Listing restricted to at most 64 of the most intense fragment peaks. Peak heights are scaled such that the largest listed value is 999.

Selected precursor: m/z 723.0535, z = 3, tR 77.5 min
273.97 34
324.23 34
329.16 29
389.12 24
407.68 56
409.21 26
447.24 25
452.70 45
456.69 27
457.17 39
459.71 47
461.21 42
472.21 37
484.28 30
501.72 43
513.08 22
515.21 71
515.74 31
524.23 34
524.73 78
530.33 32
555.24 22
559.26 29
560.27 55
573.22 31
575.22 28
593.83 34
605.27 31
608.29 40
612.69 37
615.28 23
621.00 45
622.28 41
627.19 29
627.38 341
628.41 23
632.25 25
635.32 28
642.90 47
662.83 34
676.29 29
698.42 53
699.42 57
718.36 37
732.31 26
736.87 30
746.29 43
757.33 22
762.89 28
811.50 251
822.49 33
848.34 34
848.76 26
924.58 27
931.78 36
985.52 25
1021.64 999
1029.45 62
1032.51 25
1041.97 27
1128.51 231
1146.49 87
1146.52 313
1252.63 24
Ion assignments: [(530.33, "y4"), (627.38, "y5 +P"), (698.42, "y6 +A"), (811.50, "y7 +L"), (924.58, "y8 +I"), (1021.64, "y9 +P"), (575.22, "b5"), (632.25, "b6 +G"), (746.29, "b7 +N"), (524.23, "b10^2+ +TVT"), (1146.52, "b11 +V"), (622.28, "b12^2+ +P"), (1029.45, "b10-H2O"), (515.21, "b10-H2O^2+"), (1128.51, "b11-H2O"), (324.23, "int(PIL)")]
Shortlist: {"DKNGC[Carbamidomethyl]GNTVTVPILAPLELR": "99%"}
Formula: C93H159N27O30S
Precursor mass error: -3.7 ppm
Explained intensity: 61%
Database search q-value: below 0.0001
Neutral mass: 2166.139 Da
Stretches of unproven order: D1-C5, T8-T10, L17-R20

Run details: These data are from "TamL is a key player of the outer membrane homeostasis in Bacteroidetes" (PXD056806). The sample under study is from Flavobacterium johnsoniae. Conditions of this sample: medium: CYE medium. The protein sample was treated with trypsin for digestion. MS/MS acquired on timsTOF Pro.